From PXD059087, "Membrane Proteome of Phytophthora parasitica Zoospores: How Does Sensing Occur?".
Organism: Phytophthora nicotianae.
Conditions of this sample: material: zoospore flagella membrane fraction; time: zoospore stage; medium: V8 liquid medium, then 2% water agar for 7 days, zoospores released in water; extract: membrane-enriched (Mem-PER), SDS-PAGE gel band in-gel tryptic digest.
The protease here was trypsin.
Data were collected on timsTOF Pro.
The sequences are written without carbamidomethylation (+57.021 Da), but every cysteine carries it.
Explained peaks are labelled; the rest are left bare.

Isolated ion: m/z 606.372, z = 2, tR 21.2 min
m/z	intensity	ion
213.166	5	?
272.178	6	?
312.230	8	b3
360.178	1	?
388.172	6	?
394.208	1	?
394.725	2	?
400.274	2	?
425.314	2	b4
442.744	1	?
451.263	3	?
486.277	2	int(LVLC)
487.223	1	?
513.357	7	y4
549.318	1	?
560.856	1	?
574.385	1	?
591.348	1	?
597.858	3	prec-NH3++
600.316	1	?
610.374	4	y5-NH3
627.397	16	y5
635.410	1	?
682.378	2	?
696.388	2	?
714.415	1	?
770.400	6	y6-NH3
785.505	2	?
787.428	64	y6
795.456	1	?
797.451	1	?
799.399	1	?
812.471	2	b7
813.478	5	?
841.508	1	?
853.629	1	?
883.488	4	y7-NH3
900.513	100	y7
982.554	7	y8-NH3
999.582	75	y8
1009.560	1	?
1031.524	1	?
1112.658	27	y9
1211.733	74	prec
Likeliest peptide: VLVLCNLKPR (0.99)
Molecular formula: C54H98N16O13S
Cleavages seen: 7 of 9
Protein match: Eukaryotic translation elongation factor 1 epsilon-1 (AM587_10016845, W2LIA0)
Species: Phytophthora nicotianae
Order taken from the database: K8-R10